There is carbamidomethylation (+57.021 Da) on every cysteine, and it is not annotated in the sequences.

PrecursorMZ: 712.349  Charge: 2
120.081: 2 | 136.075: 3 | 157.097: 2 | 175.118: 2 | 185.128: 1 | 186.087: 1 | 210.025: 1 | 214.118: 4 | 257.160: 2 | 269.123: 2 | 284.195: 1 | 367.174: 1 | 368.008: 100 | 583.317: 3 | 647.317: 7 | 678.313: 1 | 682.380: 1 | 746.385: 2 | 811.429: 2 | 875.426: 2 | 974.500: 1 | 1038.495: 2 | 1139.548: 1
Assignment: VGGATYQ[+0.9840]VPM[+15.9949]EVR
Confidence in the match: 95%
Modifications: deamidation on Q7 and oxidation on M10 | Theoretical neutral mass: 1422.6813 Da | Matched intensity: 23% | Bonds covered: 8 of 12 | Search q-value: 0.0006 | Species: Synechococcus elongatus | Neutral mass: 1422.683 Da | Residues the ladder does not order: V1-G2, P9-V12
Explained peaks:
120.081: 2 = ? | 136.075: 3 = imm. Y | 157.097: 2 = b2 | 175.118: 2 = y1 | 185.128: 1 = ? | 186.087: 1 = ? | 210.025: 1 = ? | 214.118: 4 = b3 | 257.160: 2 = y2-NH3 | 269.123: 2 = ? | 284.195: 1 = ? | 367.174: 1 = ? | 368.008: 100 = ? | 583.317: 3 = y5-CH4SO | 647.317: 7 = y5 | 678.313: 1 = b7 | 682.380: 1 = ? | 746.385: 2 = y6 | 811.429: 2 = y7-CH4SO | 875.426: 2 = y7 | 974.500: 1 = ? | 1038.495: 2 = y8 | 1139.548: 1 = y9

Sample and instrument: Sample from Synechococcus elongatus PCC 7942 = FACHB-805. Conditions of this sample: strain: PCC 7942; material: cells; genotype: sucrose export strain (CscB-SPS); extract: streptavidin-enriched biotinylated proteins; comparison: ManS-APEX2 bait versus parent strain without fusion. Protease: trypsin. Which instrument? Q Exactive. Where isotope peaks gave a fragment's charge, it was converted to its singly charged m/z.